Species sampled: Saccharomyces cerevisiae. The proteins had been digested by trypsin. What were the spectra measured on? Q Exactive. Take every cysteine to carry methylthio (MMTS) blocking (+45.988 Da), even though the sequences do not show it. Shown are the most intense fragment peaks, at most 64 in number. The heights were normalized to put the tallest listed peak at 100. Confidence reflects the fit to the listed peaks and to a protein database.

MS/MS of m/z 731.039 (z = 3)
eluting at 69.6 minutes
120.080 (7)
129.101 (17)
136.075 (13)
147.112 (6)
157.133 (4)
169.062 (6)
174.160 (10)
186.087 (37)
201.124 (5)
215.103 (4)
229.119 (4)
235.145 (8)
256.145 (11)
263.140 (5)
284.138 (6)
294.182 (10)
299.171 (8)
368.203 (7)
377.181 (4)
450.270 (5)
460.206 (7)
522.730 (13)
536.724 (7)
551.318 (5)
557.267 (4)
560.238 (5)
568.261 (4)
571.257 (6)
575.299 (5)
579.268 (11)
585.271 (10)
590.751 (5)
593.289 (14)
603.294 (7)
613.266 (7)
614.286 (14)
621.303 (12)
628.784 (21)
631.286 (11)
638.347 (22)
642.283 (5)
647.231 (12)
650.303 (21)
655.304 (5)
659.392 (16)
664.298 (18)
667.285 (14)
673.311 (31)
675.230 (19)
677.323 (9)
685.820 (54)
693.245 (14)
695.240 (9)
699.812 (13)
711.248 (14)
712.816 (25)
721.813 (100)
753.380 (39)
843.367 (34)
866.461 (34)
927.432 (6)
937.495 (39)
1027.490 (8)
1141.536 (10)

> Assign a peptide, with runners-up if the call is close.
{"ANLPWGSSNVDIAIDSTGVFK": "confident"}

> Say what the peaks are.
y1 +K at 147.112; y2 +F at 294.182; y4 +GV at 450.270; y5 +T at 551.318; y6 +S at 638.347; y7 +D at 753.380; y8 +I at 866.461; y9 +A at 937.495; b2 +AN at 186.087; b3 +L at 299.171; b9 at 927.432; b11 +VD at 1141.536; y1-H2O at 129.101; b2-NH3 at 169.062; imm F at 120.080